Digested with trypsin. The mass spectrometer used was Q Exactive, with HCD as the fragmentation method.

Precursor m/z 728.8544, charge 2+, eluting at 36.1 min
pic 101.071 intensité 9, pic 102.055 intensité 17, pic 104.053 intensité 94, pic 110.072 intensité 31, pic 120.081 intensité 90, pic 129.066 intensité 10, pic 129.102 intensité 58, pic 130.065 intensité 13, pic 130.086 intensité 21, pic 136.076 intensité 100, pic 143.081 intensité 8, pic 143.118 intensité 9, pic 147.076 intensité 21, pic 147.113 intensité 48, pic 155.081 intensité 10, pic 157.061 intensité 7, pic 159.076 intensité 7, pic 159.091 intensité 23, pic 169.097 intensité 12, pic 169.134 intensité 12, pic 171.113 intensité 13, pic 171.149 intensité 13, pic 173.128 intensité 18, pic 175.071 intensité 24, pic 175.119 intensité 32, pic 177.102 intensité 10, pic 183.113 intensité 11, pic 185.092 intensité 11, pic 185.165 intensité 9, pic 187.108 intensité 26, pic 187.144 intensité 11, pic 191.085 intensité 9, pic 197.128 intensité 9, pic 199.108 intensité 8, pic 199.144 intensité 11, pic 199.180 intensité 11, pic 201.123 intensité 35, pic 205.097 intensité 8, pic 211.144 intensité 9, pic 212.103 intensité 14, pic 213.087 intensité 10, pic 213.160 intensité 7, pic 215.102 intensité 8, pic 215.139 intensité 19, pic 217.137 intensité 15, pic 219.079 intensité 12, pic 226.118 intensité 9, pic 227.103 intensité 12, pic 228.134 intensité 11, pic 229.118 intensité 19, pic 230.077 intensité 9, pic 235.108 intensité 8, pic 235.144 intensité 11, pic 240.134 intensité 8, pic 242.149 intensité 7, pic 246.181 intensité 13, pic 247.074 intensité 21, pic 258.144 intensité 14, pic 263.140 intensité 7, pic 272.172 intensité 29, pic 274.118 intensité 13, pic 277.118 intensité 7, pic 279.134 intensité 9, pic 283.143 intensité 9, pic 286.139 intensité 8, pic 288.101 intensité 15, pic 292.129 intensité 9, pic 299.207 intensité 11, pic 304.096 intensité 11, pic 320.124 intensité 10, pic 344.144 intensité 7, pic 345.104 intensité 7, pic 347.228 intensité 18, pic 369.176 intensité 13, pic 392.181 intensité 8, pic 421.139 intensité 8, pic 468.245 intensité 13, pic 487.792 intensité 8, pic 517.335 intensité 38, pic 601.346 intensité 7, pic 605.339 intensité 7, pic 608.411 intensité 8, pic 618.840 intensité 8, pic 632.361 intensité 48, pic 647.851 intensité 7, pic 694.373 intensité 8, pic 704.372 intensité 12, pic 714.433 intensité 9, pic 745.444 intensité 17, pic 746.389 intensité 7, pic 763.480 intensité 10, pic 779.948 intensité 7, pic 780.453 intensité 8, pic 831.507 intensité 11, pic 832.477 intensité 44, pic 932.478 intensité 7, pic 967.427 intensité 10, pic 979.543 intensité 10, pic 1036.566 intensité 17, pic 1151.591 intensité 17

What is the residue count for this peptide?
14 residues.

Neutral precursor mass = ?
The m/z less the proton mass (1.00728), all multiplied by 2, is 1455.694 Da.

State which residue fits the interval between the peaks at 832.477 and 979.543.
Gap 147.066: phenylalanine (F), residue mass 147.068.

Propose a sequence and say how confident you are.
SSMDGFSLN[+0.9840]GLTVK
Confidence: confident
Could also be: none found

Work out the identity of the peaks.
104.053 (imm. M), 120.081 (imm. F), 129.102 (y1-18), 632.361 (y6), 147.113 (y1), 832.477 (y8), 517.335 (y5), 175.071 (b2), 130.086 (y1-17), 147.076 (a2), 347.228 (y3), 1151.591 (y11), 745.444 (y7), 1036.566 (y10), 288.101 (b3-18), 274.118 (int GFS-18), 246.181 (y2), 304.096 (int MDG), 979.543 (y9), 320.124 (int DGF), 292.129 (int GFS), 421.139 (b4), 286.139 (int LN[+0.9840]G), 157.061 (b2-18)

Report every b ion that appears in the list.
b2 and b4.

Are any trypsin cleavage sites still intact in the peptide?
None.